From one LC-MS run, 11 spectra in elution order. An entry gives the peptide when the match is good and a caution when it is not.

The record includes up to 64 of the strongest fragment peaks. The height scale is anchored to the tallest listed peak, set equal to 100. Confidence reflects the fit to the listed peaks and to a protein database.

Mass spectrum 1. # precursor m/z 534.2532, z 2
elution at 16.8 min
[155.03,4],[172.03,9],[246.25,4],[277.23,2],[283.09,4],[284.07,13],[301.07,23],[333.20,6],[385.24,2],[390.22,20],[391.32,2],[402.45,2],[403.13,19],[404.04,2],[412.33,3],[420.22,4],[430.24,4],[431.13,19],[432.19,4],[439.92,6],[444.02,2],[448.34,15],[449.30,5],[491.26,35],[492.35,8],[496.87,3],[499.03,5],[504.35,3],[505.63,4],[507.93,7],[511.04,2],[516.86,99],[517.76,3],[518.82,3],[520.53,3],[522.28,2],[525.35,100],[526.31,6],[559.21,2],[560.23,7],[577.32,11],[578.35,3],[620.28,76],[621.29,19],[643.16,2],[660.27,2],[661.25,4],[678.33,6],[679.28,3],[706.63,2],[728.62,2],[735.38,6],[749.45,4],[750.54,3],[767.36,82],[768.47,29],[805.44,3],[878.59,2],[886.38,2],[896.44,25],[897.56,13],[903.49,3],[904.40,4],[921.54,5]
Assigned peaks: b2-NH3 = 155.03; b2 = 172.03; b3-H2O = 283.09; b3-NH3 = 284.07; b3 = 301.07; y3 = 333.20; y4 = 390.22; y4 13C = 391.32; a4 = 420.22; b4-H2O = 430.24; b4-NH3 = 431.13; b4-NH3 13C = 432.19; b4 = 448.34; b4 13C = 449.30; y5 = 491.26; y5 13C = 492.35; prec-H2O++ = 525.35; b5-H2O = 559.21; b5-NH3 = 560.23; b5 = 577.32; b5 13C = 578.35; y6 = 620.28; y6 13C = 621.29; b6-H2O = 660.27; b6-NH3 = 661.25; b6 = 678.33; b6 13C = 679.28; b7 = 735.38; y7-H2O = 749.45; y7 = 767.36; y7 13C = 768.47; y8 = 896.44; y8 13C = 897.56; b9-NH3 = 904.40
Matches:
1) GNEFETGSVK: 99%
Precursor error: -1.2 ppm
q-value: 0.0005
Species: Bacillus subtilis

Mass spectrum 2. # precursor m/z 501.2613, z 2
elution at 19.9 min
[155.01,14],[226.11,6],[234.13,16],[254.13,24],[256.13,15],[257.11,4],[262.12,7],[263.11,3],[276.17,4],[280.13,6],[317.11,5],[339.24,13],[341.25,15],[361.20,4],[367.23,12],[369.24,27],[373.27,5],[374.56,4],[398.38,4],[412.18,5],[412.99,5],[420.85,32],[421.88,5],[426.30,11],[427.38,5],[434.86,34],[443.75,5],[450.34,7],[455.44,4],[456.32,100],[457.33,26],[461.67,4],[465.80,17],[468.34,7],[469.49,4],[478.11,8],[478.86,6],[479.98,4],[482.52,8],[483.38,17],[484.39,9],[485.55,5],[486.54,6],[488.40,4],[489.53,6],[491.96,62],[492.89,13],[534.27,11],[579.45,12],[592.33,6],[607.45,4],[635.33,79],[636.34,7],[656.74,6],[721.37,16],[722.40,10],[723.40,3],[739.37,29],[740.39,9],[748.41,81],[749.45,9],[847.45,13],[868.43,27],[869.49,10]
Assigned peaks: b2 = 155.01; a3 = 226.11; b3 = 254.13; y2 = 276.17; a4 = 339.24; b4 = 367.23; b5-H2O = 450.34; b5 = 468.34; prec-H2O++ = 491.96; y4 = 534.27; y5 = 635.33; y5 13C = 636.34; y6 = 748.41; y6 13C = 749.45; y7 = 847.45
Matches:
1) [Delta:H(2)C(2)]-AGVITEEEK: 70%
2) something else: 30%

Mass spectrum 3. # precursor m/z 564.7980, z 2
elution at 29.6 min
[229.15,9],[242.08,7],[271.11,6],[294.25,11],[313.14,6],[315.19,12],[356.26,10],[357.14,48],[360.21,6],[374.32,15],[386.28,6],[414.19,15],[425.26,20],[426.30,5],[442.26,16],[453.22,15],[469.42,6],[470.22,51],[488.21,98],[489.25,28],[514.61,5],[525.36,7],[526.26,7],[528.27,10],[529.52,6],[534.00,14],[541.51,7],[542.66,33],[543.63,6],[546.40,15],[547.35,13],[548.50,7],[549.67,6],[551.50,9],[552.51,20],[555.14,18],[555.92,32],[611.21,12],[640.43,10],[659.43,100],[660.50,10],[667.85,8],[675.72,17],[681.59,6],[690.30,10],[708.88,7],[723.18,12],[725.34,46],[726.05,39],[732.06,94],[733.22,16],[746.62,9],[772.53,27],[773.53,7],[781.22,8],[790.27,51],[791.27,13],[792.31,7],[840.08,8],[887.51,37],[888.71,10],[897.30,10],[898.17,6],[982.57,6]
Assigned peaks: y2-NH3 = 229.15; b2 = 242.08; y3-H2O = 356.26; b3 = 357.14; y3 = 374.32; a4 = 442.26; b4-NH3 = 453.22; b4 = 470.22; y4 = 489.25; prec-H2O++ = 555.92; b6 = 640.43; y6 = 659.43; y6 13C = 660.50; y7 = 772.53; y7 13C = 773.53; y8 = 887.51; y8 13C = 888.71; b9 = 982.57
Matches:
1) [Delta:H(2)C(2)]-TNDLVADQVK: 80%
2) something else: 20%

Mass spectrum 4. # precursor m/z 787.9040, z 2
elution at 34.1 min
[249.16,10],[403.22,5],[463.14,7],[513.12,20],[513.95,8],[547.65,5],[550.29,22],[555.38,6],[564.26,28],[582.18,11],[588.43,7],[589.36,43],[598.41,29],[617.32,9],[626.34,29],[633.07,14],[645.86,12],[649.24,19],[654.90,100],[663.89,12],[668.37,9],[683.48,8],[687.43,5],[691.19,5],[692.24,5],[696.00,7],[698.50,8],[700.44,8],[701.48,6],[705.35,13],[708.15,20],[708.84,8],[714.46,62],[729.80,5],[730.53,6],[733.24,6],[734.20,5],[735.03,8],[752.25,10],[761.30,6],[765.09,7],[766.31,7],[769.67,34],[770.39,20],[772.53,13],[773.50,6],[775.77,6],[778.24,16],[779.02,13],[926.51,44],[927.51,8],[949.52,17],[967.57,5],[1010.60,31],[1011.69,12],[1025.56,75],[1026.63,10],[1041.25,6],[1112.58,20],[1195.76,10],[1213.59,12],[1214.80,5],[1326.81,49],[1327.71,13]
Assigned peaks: y2 = 249.16; y4 = 463.14; y5 = 550.29; a6 or b13-H2O++ = 598.41; b6 = 626.34; y6 = 649.24; b14++ = 663.89; b7 = 683.48; b15++ = 714.46; y7-H2O = 730.53; b8 = 770.39; b10 = 926.51; b10 13C = 927.51; y10 = 949.52; b11 = 1025.56; b11 13C = 1026.63; b12 = 1112.58; b13 = 1213.59; b14 = 1326.81; b14 13C = 1327.71
Matches:
1) [Delta:H(2)C(2)]-EGGRTVGSGVVSTITE: 80%
2) something else: 20%

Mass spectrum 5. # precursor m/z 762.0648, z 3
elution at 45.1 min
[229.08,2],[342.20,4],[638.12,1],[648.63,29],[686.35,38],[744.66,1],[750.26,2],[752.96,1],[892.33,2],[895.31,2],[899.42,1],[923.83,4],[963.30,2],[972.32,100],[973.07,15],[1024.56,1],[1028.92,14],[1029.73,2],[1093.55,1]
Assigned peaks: b2 = 229.08; b3 = 342.20; y19+++ = 648.63; y20+++ = 686.35; y17++ = 895.31; y18++ = 923.83; y19++ = 972.32; y9 = 1024.56; y20++ = 1028.92
Matches:
1) VELPGGSTGLVHISEVADNYVK: 90%
Precursor error: -0.9 ppm
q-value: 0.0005
Species: Bacillus subtilis

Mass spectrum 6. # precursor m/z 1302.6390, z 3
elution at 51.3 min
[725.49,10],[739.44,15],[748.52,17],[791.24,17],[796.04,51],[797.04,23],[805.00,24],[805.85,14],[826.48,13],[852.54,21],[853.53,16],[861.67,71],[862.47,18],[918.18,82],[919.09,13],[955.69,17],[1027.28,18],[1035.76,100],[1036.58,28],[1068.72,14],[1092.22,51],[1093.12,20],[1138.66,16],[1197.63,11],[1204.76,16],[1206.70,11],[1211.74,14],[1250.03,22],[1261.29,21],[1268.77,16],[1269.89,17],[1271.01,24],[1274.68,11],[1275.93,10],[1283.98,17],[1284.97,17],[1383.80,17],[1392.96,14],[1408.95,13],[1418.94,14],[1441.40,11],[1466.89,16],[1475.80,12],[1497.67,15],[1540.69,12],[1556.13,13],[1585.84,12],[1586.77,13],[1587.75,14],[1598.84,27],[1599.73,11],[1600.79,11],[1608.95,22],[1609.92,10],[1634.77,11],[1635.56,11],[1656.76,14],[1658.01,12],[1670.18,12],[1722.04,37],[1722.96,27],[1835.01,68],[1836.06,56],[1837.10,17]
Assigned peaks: y6 = 725.49; b14++ = 748.52; b15++ = 805.00; y7 = 826.48; b16++ = 861.67; b17++ = 918.18; y18++ = 1035.76; y9 = 1068.72; y10 = 1197.63; y11 = 1268.77; y12 = 1383.80; b13 = 1408.95; b27-H2O++ = 1466.89; b27++ = 1475.80; b28++ = 1540.69; y27++ = 1556.13; b15 = 1608.95; b15 13C = 1609.92; y29++ = 1634.77; b16 = 1722.04; b16 13C = 1722.96; b17 = 1835.01; b17 13C = 1836.06
Matches:
1) SVHELAGTLDRNDSIILPC[Carbamidomethyl]DVTN[Deamidated]DAEIETC[Carbamidomethyl]FASIK via the M+1 peak: 40%
2) SVHELAGTLDRNDSIILPC[Carbamidomethyl]DVTNDAEIETC[Carbamidomethyl]FASIK via the M+2 peak: 30%
3) SVHELAGTLDRN[Deamidated]DSIILPC[Carbamidomethyl]DVTNDAEIETC[Carbamidomethyl]FASIK via the M+1 peak: 20%
The 1 Da shift has two readings: isotope or deamidation.
Species: Bacillus subtilis

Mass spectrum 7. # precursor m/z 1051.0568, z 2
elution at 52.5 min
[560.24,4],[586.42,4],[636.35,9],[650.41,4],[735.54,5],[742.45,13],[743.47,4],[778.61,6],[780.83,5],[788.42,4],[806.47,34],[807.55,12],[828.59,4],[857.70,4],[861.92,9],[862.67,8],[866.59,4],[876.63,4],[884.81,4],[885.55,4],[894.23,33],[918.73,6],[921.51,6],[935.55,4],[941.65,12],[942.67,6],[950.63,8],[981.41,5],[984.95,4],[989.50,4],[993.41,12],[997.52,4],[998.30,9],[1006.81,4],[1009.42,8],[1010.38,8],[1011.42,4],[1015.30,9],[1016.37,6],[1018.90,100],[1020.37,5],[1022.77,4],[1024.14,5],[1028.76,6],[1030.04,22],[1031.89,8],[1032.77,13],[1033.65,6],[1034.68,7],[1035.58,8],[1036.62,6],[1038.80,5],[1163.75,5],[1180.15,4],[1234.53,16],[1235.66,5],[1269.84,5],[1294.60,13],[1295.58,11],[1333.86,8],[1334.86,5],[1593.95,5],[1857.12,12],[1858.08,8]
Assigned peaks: b6-H2O = 636.35; y5 = 650.41; y14++ = 780.83; y7-H2O = 788.42; y7 = 806.47; y7 13C = 807.55; b8 = 866.59; y16++ = 894.23; y8 = 921.51; y17-H2O++ = 941.65; y17++ = 950.63; y9 = 1034.68; y10 = 1163.75; y11 = 1234.53; y11 13C = 1235.66; b12 = 1294.60; b12 13C = 1295.58; y12 or b13-H2O = 1333.86
Matches:
1) ISLPENLVAELDGVAM[Oxidation]REK via the M+1 peak: 99%
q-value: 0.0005
Species: Bacillus subtilis

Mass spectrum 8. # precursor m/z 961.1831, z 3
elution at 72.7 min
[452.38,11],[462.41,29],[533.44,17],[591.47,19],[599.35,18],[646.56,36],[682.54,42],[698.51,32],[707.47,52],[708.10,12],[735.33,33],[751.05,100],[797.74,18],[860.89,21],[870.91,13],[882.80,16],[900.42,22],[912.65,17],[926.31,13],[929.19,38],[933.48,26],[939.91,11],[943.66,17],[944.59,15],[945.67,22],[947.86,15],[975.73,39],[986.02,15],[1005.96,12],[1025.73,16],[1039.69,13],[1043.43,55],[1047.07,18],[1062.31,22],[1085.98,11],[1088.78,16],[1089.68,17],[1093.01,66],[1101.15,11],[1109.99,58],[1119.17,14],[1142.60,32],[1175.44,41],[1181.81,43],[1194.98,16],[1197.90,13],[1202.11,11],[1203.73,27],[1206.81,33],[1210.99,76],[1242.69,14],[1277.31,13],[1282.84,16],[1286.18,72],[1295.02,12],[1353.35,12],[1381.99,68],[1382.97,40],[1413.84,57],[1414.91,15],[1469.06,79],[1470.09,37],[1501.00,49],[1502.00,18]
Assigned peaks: b5-H2O = 452.38; y4 = 462.41; y5 = 533.44; b11++ = 591.47; b6 = 599.35; y6 = 646.56; b13-H2O++ = 682.54; b7 = 698.51; y13++ = 707.47; b14++ = 735.33; y14++ = 751.05; b9 = 912.65; y17++ = 929.19; y9 = 975.73; y18++ = 986.02; b10 = 1025.73; y19++ = 1043.43; b20++ = 1062.31; y10 = 1088.78; y20++ = 1093.01; b21-H2O++ = 1109.99; y21++ = 1142.60; b22++ = 1175.44; b11 = 1181.81; y22-H2O++ = 1197.90; y11 = 1203.73; y22++ = 1206.81; b23++ = 1210.99; b12 = 1282.84; y24++ = 1286.18; b25-H2O++ = 1295.02; b13 = 1381.99; b13 13C = 1382.97; y13 = 1413.84; y13 13C = 1414.91; b14 = 1469.06; b14 13C = 1470.09; y14 = 1501.00; y14 13C = 1502.00
Matches:
1) [Delta:H(2)C(2)]-DGISAEVVDLRTVSPLDIDTIIASVEK: 70%
2) something else: 30%

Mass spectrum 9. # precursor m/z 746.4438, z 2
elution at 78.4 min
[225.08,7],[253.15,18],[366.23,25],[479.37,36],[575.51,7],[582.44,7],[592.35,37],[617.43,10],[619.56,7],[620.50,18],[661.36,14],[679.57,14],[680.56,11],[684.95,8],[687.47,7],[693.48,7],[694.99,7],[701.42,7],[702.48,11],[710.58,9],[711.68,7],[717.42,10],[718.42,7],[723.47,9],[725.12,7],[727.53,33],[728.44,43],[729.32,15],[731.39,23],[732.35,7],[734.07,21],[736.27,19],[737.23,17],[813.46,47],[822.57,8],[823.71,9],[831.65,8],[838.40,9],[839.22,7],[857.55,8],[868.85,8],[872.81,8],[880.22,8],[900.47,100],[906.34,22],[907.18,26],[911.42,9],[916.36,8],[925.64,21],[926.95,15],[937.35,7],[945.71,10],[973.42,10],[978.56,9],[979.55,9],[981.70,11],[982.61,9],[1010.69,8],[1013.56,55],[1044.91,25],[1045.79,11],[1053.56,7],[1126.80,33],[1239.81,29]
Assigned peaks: a2 = 225.08; b2 = 253.15; b3 = 366.23; b4 = 479.37; b5-NH3 = 575.51; b5 = 592.35; y5 = 617.43; y11++ = 620.50; b6-H2O = 661.36; b6 = 679.57; y7 = 813.46; b8-H2O = 857.55; y8 = 900.47; y9 = 1013.56; y10 = 1126.80; y11 = 1239.81
Matches:
1) [Delta:H(2)C(2)]-LLIILSPVGSYYK: 85%
2) something else: 15%
Precursor error: -1.2 ppm
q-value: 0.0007
Species: Bacillus subtilis

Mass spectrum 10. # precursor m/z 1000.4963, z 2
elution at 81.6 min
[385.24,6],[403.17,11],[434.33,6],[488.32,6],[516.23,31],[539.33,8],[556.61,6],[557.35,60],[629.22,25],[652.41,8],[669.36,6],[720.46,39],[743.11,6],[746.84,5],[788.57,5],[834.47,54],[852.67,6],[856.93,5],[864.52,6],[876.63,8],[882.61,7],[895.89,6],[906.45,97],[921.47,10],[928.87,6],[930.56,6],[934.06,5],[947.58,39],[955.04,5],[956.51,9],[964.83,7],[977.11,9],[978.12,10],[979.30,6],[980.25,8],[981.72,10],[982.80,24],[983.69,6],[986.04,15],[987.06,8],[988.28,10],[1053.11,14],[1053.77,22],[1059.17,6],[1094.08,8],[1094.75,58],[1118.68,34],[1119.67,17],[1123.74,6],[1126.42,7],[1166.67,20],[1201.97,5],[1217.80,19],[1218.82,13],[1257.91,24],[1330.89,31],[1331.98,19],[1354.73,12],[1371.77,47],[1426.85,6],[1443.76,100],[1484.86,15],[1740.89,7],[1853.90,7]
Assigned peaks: b3-H2O = 385.24; b3 = 403.17; a4 = 488.32; b4 = 516.23; y5 = 557.35; b5 = 629.22; y6 = 720.46; y12++ = 743.11; y7 = 834.47; y14++ = 856.93; b7 = 906.45; y15++ = 921.47; y8-NH3 = 930.56; y8 = 947.58; y9 = 1094.75; b9 = 1166.67; y11-NH3 = 1354.73; y11 = 1371.77; b11 = 1443.76; y12 = 1484.86; b14 = 1740.89; b15 = 1853.90
Matches:
1) [Formyl]-MQDLINYFLNYPEALK: 90%
Precursor error: +1.0 ppm
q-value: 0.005
Species: Bacillus subtilis

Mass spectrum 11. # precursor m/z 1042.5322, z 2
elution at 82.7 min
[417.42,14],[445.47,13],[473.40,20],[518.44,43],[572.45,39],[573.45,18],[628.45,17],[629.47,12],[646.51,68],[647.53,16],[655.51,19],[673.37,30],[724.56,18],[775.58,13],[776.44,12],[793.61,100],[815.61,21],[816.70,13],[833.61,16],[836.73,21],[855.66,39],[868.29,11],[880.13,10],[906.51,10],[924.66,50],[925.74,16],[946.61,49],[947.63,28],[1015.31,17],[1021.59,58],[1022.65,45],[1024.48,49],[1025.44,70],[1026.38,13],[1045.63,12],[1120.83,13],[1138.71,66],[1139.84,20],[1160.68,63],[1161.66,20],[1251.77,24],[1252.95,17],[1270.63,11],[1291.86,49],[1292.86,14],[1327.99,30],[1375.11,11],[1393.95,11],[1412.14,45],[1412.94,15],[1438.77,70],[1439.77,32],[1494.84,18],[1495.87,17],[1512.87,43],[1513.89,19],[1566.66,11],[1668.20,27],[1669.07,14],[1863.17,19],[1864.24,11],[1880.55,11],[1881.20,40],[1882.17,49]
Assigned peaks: y4 = 417.42; a4 = 445.47; b4 = 473.40; y5 = 518.44; b5 = 572.45; b5 13C = 573.45; y6-H2O = 628.45; y6 = 646.51; y6 13C = 647.53; b6-H2O = 655.51; y7-H2O = 775.58; y7 = 793.61; b7-H2O = 815.61; b7-H2O 13C = 816.70; b7 = 833.61; y15++ = 880.13; y8-H2O = 906.51; y8 = 924.66; y8 13C = 925.74; b8 = 946.61; b8 13C = 947.63; b9 = 1045.63; y10 = 1138.71; y10 13C = 1139.84; b10 = 1160.68; b10 13C = 1161.66; y11 = 1251.77; y11 13C = 1252.95; b11 = 1291.86; b11 13C = 1292.86; b12 = 1438.77; b12 13C = 1439.77; y13-H2O = 1494.84; y13 = 1512.87; y13 13C = 1513.89; b16 = 1881.20; b16 13C = 1882.17
Matches:
1) [Delta:H(2)C(2)]-VSLFVTC[Carbamidomethyl]LVDMFQTNVGK: 90%
Precursor error: +0.8 ppm
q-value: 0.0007
Species: Bacillus subtilis

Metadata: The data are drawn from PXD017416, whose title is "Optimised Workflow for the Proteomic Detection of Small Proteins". The biological material was derived from Bacillus subtilis subsp. subtilis str. 168. Conditions of this sample: strain: 168 trp+; material: cells (intracellular proteins); extract: Lys-C digest; method: LTQ Orbitrap Elite, CID. The experiment used CID for fragmentation. Fragment m/z values are accurate only to about 0.5.